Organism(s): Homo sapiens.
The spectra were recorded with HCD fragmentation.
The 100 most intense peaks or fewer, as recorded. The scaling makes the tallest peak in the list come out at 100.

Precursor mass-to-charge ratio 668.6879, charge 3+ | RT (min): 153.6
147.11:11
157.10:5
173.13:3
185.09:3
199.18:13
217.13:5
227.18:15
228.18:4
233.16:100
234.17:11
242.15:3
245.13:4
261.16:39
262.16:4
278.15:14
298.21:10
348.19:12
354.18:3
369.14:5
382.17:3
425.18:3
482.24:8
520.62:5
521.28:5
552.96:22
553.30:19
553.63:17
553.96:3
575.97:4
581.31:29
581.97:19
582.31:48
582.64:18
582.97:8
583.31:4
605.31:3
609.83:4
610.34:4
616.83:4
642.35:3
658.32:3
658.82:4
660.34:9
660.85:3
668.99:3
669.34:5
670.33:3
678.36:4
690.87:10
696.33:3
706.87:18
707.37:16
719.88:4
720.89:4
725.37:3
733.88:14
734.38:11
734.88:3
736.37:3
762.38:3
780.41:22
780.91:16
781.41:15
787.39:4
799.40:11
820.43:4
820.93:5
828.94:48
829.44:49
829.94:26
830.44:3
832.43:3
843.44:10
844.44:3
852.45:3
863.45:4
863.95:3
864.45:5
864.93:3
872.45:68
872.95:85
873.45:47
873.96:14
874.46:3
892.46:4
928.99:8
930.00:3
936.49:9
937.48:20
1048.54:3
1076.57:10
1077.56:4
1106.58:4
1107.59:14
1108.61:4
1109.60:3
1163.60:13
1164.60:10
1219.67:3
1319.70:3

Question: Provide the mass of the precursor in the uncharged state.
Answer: 2003.042 Da, where the mass equals 3 times (m/z − 1.00728).

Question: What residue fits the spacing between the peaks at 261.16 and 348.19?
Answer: Between the peaks lies a gap of 87.03, matching serine (S), for which the residue mass is 87.03.

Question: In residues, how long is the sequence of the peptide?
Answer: 18 residues.

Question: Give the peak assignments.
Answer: 147.11 y1, 278.15 y2, 482.24 y4, 581.31 y5, 696.33 y6, 892.46 y8, 609.83 y11^2+, 678.36 y12^2+, 706.87 y13^2+, 780.41 y14^2+, 828.94 y15^2+, 552.96 y15^3+, 872.45 y16^2+, 928.99 y17^2+, 261.16 b2, 348.19 b3, 820.43 y15-17^2+, 863.45 y16-18^2+, 233.16 a2, 157.10 internal VG, 185.09 internal SP, 217.13 internal PF-28, 245.13 internal PF, 234.17 a2 iso1, 262.16 b2 iso1, 553.30 y15^3+ iso1, 553.63 y15^3+ iso2, 553.96 y15^3+ iso3, 610.34 y11^2+ iso1, 707.37 y13^2+ iso1, 780.91 y14^2+ iso1, 781.41 y14^2+ iso2, 820.93 y15-17^2+ iso1, 829.44 y15^2+ iso1, 829.94 y15^2+ iso2, 830.44 y15^2+ iso3, 863.95 y16-18^2+ iso1, 864.45 y16-18^2+ iso2, 872.95 y16^2+ iso1, 873.45 y16^2+ iso2, 873.96 y16^2+ iso3

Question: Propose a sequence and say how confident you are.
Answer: FISPFGHGLRPVDVGFMK
Probability: 99%